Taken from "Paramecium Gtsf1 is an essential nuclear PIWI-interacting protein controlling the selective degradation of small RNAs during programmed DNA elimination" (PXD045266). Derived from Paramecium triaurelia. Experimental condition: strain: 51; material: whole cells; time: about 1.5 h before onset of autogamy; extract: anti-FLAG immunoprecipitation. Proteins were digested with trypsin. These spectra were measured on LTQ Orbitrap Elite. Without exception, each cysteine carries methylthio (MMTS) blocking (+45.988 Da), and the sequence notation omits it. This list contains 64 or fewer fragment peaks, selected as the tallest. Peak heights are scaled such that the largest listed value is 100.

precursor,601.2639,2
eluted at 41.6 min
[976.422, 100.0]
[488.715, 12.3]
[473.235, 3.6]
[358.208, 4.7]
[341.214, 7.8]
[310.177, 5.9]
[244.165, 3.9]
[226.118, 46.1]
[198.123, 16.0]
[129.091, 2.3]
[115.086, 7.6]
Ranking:
1. PQPGTCVDNPK (favoured)
Measured neutral mass: 1200.513 Da
Ions assigned: y2 (244.17), y3 (358.21), y4 (473.24), y9 (976.42), y9++ (488.72), b2 (226.12), a2 (198.12)